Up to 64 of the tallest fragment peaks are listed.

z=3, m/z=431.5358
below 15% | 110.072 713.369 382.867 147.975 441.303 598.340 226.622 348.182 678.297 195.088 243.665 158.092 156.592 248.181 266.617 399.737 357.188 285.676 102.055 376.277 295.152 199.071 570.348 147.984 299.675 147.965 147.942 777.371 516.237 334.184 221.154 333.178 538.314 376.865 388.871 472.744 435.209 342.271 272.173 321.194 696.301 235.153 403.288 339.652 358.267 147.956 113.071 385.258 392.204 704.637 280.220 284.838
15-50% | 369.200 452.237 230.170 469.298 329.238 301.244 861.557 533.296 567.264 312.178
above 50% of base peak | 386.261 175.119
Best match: [TMT6plex]-VGM[Oxidation]EDM[Oxidation]GHR
Assignment confidence: confident
Close rivals: none
Modified residues: a TMT 6/10/11-plex tag on the N-terminus, oxidation on M3 and oxidation on M6
Monoisotopic mass: 1291.5852 Da
Precursor error: +0.3 ppm
Bonds covered: 7 of 8
From protein: Tubulointerstitial nephritis antigen like 1 (TINAGL1, A0A8C0P6B8)
Neutral mass: 1291.586 Da
Residues whose order the peaks leave open: E4-D5
Fragment assignments:
y(1) 175.119
y(2) 312.178
y(2) 2+ 156.592
y(3) 369.200
y(4) 516.237
b(1) 329.238
b(2) 386.261
b(3) 533.296
b(5) 777.371
y(1)-NH3 158.092
y(2)-NH3 295.152
y(4)-CH4SO 452.237
y(5)-CH4SO 567.264
b(3)-CH4SO 469.298
b(4)-CH4SO 598.340
b(5)-CH4SO 713.369
a(1) 301.244
a(2) 358.267
int(GH) 195.088
Imm-E 102.055
Imm-H 110.072
whole tag 230.170

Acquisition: The sample was obtained from Canis lupus familiaris. Sample details: strain: MDCK-II. The proteins had been digested by trypsin. Mass spectrometer used: Orbitrap Fusion Lumos.